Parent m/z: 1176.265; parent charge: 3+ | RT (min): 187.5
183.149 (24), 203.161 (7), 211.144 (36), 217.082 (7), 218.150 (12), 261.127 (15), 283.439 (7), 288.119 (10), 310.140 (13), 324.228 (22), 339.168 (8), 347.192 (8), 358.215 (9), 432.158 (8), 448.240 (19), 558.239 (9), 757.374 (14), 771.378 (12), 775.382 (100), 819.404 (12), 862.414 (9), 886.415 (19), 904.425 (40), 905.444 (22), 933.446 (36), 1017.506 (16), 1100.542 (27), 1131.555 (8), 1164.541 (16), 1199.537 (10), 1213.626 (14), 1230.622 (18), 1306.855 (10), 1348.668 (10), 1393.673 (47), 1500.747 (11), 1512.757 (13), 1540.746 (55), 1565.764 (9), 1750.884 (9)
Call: LLDYGYHAPTVYFPLIVSEALM[+15.9949]IEPTETEAK
How sure: 99%
Lower-ranked matches: none close
Calculated monoisotopic mass: 3525.7629 Da; Matched intensity: 86%; Residues whose order the peaks leave open: L1-H7, P9-T10, I16-E19, A20-L21, P25-E27, A30-K31
Ion assignments:
* 775.382 = y7+
* 1540.746 = b13+
* 1393.673 = b12+
* 904.425 = y8+
* 211.144 = internal PL
* 933.446 = b8+
* 1100.542 = y10-CH4SO+
* 183.149 = internal PL-CO
* 324.228 = internal PLI
* 886.415 = y8-H2O+
* 448.240 = y4+
* 1230.622 = b11+
* 1017.506 = y9+
* 1164.541 = y10+
* 261.127 = internal LM[+15.9949]
* 1213.626 = y11-CH4SO+
* 757.374 = y7-H2O+
* 1512.757 = a13+
* 218.150 = y2+
* 819.404 = b14++
* 1500.747 = y14-CH4SO+
* 288.119 = internal SEA
* 1348.668 = y12+
* 1750.884 = b15+
* 862.414 = b7+
* 358.215 = internal FPL
* 558.239 = internal PTETE
* 1131.555 = b10+
* 347.192 = y3+
* 217.082 = internal SE

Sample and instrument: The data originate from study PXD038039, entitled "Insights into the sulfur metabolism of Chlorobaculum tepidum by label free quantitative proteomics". The analysed material came from Chlorobaculum tepidum TLS. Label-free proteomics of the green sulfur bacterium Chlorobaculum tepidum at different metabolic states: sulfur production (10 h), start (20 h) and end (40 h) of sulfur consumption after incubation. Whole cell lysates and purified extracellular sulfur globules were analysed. Sample conditions: material: whole cell lysate; time: 40 hours post incubation. The proteins were cleaved with trypsin. The spectra were recorded with HCD fragmentation.